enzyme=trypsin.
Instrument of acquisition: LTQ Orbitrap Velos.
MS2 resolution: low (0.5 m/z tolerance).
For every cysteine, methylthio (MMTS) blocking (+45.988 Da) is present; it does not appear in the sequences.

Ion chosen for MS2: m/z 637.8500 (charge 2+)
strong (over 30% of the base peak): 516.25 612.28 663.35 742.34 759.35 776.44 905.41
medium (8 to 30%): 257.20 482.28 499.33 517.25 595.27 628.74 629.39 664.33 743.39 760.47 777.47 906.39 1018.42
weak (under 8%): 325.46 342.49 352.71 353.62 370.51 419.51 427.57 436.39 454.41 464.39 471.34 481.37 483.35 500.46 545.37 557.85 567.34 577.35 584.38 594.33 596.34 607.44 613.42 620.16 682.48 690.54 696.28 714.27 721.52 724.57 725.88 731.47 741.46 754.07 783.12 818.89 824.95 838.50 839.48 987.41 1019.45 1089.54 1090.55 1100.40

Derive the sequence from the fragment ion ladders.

Charge 2+ and m/z 637.8500 put the neutral mass of the precursor at 1273.685 Da.

y series | from C-terminus | start H2O + H+ (19.018):
y(n) 516.25: +497.23 = an unread stretch
y(n) 663.35: +147.10 = F
y(n) 776.44: +113.09 = L/I
y(n) 905.41: +128.97 = E
y(n) 1018.42: +113.01 = L/I
y(n) 1089.54: +71.12 = A
Gap between the last y ion and the whole peptide (MH+): 185.15 = tentatively A + N, or G + K/Q, order unknown

b-ion series, N-terminus onward, starting at 1.007 (a proton):
b(n) 257.20: +256.19 = a gap consistent with K/Q + K/Q
b(n) 499.33: +242.13 = tentatively E + L/I, or K/Q + N, order unknown
b(n) 612.28: +112.95 = L/I
b(n) 759.35: +147.07 = F
b(n) 987.41: +228.06 = tentatively D + L/I, or E + V, or M + P, or N + N, order unknown
b(n) 1100.40: +112.99 = L/I
Going from the last b ion to the whole peptide (MH+ minus water): 156.28 = R

These singly charged ions give only part of the sequence: {185.15}ALELF{228.06}LR. Leu and Ile weigh the same, so both are written L.

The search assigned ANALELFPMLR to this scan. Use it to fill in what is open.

Gap 185.15 -> AN (185.080)
Gap 228.06 -> PM (228.093)
Peptide mass: 1273.685 Da (calculated).

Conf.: 0.99
Peaks accounted for: 257.20 = b3 | 482.28 = b5-NH3 | 483.35 = b5-NH3 iso1 | 499.33 = b5 | 500.46 = b5 iso1 | 516.25 = y4 | 517.25 = y4 iso1 | 545.37 = y9++ | 594.33 = b6-H2O | 595.27 = b6-NH3 | 596.34 = b6-NH3 iso1 | 612.28 = b6 | 613.42 = b6 iso1 | 628.74 = prec-H2O++ | 663.35 = y5 | 664.33 = y5 iso1 | 741.46 = b7-H2O | 742.34 = b7-NH3 | 743.39 = b7-NH3 iso1 | 759.35 = b7 | 760.47 = b7 iso1 | 776.44 = y6 | 777.47 = y6 iso1 | 839.48 = b8-NH3 | 905.41 = y7 | 906.39 = y7 iso1 | 987.41 = b9 | 1018.42 = y8 | 1019.45 = y8 iso1 | 1089.54 = y9 | 1090.55 = y9 iso1 | 1100.40 = b10